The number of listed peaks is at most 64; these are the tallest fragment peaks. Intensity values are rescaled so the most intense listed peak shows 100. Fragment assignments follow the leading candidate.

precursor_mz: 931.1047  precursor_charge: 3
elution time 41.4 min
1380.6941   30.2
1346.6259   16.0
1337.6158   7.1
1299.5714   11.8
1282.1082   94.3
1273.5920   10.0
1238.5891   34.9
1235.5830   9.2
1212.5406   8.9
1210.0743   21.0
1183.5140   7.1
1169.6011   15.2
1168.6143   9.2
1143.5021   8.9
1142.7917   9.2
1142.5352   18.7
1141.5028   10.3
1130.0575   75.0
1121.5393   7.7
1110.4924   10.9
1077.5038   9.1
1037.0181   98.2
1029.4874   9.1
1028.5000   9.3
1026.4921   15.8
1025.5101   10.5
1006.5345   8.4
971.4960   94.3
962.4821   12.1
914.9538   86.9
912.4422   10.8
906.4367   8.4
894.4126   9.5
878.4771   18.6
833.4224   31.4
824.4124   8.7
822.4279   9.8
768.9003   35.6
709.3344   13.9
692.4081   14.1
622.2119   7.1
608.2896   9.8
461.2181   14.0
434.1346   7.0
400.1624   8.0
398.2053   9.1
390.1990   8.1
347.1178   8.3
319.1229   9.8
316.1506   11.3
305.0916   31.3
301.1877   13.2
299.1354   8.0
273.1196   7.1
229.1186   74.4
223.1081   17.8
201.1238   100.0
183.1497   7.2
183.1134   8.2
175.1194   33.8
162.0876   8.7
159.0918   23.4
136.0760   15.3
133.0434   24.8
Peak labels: {"immonium C(cam)": 133.0434, "immonium Y": 136.0760, "immonium W": 159.0918, "y1": 175.1194, "a2": 201.1238, "b2": 229.1186, "internal-SGC[Carbamidomethyl]": 305.0916, "b3": 316.1506, "internal-C[Carbamidomethyl]W-CO": 319.1229, "internal-C[Carbamidomethyl]W": 347.1178, "internal-ESGC[Carbamidomethyl]": 434.1346, "y5": 692.4081, "y12^2+": 768.9003, "y13-H2O^2+": 824.4124, "y13^2+": 833.4224, "y7": 878.4771, "y14-NH3^2+": 906.4367, "y14^2+": 914.9538, "y15^2+": 971.4960, "y8": 1006.5345, "y16-NH3^2+": 1028.5000, "y16^2+": 1037.0181, "y17-NH3^2+": 1121.5393, "y17^2+": 1130.0575, "y9": 1169.6011, "y18^2+": 1210.0743, "y19^2+": 1238.5891, "y20-NH3^2+": 1273.5920, "y20^2+": 1282.1082, "y21-H2O^2+": 1337.6158, "y21^2+": 1346.6259, "y11": 1380.6941}
Putative peptide: VESGC[Carbamidomethyl]WMLYERPNYQGQ[Deamidated]QYLLR [95%]
Molecular formula: C124H183N33O37S2
Calculated monoisotopic mass: 2790.2894 Da
Precursor error: +1.0 ppm
Share of listed intensity explained: 76%
Bonds covered: 16 of 21
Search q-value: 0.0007
Protein's organism: Homo sapiens
Observed mass: 2790.292 Da
Order not fixed by the main ion series: P12-N13, G16-Q17, Q18-L21

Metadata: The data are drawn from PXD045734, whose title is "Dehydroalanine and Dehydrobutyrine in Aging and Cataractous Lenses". The biological source of the sample is Homo sapiens. The study quantifies dehydroalanine and dehydrobutyrine modifications on human lens proteins as a function of donor age and age-related nuclear cataract. Lenses from donors of different age groups, with or without cataract, were dissected into regions and fractionated by solubility before label-free proteomics. For digestion, trypsin was used. MS2 spectra: HCD, acquired on Q Exactive.